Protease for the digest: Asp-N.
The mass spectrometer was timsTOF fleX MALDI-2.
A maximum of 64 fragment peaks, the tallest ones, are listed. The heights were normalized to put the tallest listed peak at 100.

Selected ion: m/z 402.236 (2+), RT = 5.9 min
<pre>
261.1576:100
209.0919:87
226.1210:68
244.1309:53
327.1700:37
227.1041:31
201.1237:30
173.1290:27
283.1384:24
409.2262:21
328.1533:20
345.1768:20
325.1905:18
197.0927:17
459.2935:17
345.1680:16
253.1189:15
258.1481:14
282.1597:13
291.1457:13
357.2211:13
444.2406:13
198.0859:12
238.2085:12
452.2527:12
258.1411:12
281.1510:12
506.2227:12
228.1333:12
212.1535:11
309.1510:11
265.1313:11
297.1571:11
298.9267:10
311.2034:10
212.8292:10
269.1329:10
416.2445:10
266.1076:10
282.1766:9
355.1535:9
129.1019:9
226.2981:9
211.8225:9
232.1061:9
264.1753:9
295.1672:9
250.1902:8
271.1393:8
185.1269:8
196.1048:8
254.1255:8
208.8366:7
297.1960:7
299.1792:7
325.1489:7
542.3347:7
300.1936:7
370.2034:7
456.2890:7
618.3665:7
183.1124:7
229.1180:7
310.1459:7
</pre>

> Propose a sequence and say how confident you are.
1. DKTVVNK 0.85

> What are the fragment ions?
129.1019 = y1-H2O, 226.1210 = b2-H2O, 227.1041 = b2-NH3, 244.1309 = b2, 261.1576 = y2, 300.1936 = int. TVV, 327.1700 = b3-H2O, 328.1533 = b3-NH3, 345.1768 = b3, 444.2406 = b4, 459.2935 = y4, 542.3347 = y5-H2O